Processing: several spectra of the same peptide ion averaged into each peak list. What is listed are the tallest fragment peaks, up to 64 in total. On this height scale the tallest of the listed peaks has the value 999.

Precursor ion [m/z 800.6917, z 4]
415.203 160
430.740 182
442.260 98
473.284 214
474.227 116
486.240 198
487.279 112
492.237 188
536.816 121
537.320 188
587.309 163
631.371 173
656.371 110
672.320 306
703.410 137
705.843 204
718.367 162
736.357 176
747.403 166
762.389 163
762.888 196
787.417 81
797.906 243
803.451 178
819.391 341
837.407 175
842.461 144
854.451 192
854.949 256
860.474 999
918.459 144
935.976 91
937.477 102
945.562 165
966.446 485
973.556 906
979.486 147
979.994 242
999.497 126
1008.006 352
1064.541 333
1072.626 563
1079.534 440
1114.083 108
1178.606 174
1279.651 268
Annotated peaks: [(415.203, "y3"), (486.240, "y4"), (672.320, "y5"), (819.391, "y6"), (966.446, "y7"), (1079.534, "y8"), (1178.606, "y9"), (1279.651, "y10"), (705.843, "y11++"), (762.389, "y12++"), (797.906, "y13++"), (854.451, "y14++"), (935.976, "y15++"), (979.486, "y16++"), (1008.006, "y17++"), (1064.541, "y18++"), (1114.083, "y19++"), (631.371, "b5"), (803.451, "b7"), (860.474, "b8"), (430.740, "b8++"), (973.556, "b9"), (487.279, "b9++"), (1072.626, "b10"), (536.816, "b10++"), (999.497, "y17-NH3++"), (842.461, "b8-H2O"), (656.371, "b13-H2O++"), (945.562, "a9"), (762.888, "y12++ isotope"), (854.949, "y14++ isotope"), (979.994, "y16++ isotope")]
Proposed peptide: LKEIFATGIVLGSYLALMTVIFFWAMHK (prob. 99%)
Mods: none | Chemical formula: C156H239N33O35S2 | Calculated monoisotopic mass: 3198.7378 Da | Share of listed intensity explained: 80% | Residues the ladder does not order: L1-F5, A6-T7, M26-K28

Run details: Source species: Zea mays. Fragmentation mode: CID.